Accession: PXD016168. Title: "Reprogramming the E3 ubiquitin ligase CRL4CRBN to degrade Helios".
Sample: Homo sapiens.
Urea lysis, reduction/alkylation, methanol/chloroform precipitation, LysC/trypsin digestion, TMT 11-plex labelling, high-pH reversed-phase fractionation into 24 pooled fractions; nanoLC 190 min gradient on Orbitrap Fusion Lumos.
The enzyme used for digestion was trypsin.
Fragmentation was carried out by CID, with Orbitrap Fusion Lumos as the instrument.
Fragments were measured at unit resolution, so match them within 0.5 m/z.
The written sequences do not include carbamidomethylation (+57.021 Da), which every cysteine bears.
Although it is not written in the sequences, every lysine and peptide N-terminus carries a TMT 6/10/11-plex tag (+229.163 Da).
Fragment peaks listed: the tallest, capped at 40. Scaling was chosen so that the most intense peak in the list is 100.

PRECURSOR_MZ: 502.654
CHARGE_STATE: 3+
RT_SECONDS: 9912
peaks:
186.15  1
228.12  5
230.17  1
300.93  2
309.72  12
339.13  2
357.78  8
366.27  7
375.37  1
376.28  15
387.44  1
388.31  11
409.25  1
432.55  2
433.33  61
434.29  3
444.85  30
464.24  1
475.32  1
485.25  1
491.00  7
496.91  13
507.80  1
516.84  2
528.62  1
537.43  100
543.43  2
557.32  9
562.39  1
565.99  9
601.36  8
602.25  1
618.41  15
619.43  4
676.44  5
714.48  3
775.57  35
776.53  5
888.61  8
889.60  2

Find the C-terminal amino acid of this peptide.
The residue is lysine (K).

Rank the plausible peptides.
YLLGVLNAGK
Estimated confidence: almost certain, 99%

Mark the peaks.
b8 2+ at 537.43, y2 at 433.33, b5 at 775.57, y4 at 618.41, y1 at 376.28, precursor-H2O 3+ at 496.91, y4 2+ at 309.72, b5 2+ at 388.31, b9 2+ at 565.99, y9 2+ or b9-H2O 2+ at 557.32, y4-NH3 or b3-H2O at 601.36, b6 at 888.61, y5 2+ at 366.27, b4 at 676.44, b5 isotope at 776.53, b3 at 619.43, y2 isotope at 434.29, y5-NH3 at 714.48, b6 isotope at 889.60

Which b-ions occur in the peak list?
b3, b4, b5, b6, b8 and b9.

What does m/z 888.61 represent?
Peak m/z 888.61 -> b6: the first 6 residues (YLLGVL), charge 1+.

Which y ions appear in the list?
y1, y2, y4 and y5.

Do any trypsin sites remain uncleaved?
Zero missed sites.